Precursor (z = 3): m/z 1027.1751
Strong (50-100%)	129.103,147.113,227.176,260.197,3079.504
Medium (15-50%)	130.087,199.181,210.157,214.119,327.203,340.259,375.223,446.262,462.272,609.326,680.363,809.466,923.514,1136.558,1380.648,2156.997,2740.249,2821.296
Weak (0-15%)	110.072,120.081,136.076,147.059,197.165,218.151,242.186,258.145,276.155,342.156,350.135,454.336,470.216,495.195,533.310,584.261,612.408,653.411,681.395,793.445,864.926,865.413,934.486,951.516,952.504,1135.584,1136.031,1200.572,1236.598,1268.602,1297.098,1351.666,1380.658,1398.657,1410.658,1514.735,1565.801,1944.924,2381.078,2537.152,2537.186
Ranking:
* MEKILIFGHQN[+0.9840]PDTDTIC[+71.0371]SAIAYADLK 65%
* MEKILIFGHQ[+0.9840]NPDTDTIC[+71.0371]SAIAYADLK 20%
* another sequence or form 15%
Protein's organism: Bacillus subtilis
Explained peaks (first sequence):
  260.197 y2
  3079.504 p
  147.113 y1
  129.103 y1-18
  130.087 y1-17
  340.259 int. ILI
  609.326 y5
  446.262 y4
  375.223 y3
  680.363 y6
  136.076 immonium Y
  951.516 y9
  1410.658 b25^2
  110.072 immonium H
  793.445 y7
  120.081 immonium F
  934.486 y9-17
  350.135 int. YAD
  242.186 y2-18
  470.216 int. FGHQ
  342.156 int. FGH

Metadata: Species of origin: Bacillus subtilis subsp. subtilis str. 168. Sample details: strain: 168. Digestion enzyme: trypsin. Instrument used: Q Exactive.